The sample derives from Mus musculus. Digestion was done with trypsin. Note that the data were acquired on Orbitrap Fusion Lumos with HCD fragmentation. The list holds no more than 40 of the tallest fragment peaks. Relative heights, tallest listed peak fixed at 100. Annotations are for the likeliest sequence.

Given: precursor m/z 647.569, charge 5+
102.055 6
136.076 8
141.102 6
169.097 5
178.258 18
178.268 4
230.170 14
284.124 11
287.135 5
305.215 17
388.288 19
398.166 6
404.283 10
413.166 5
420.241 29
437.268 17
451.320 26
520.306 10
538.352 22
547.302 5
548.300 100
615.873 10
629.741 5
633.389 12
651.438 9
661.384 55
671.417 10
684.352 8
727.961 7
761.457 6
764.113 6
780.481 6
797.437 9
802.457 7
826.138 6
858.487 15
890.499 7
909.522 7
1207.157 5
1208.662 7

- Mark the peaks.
  imm. E 102.055; int. PA-CO 141.102; int. PA 169.097; int. PAD 284.124; intact tag 305.215; int. PADE 413.166; b1 420.241; y1 451.320; a2 520.306; y2 538.352; b2 548.300; y8^3 629.741; a3 633.389; y3 651.438; b3 661.384; y6^2 671.417; y7^2 727.961; y11^3 764.113; y4 780.481; y12^3 802.457; y13^3 826.138; y14^3 858.487; y5 909.522

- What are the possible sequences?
  (tmtpro)-DQLPADEC(cam)NK(tmtpro)LK(tmtpro)EEISK(tmtpro), confident, 99%

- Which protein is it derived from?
  Stress-70 protein, mitochondrial (Hspa9, P38647), residues 601 to 617.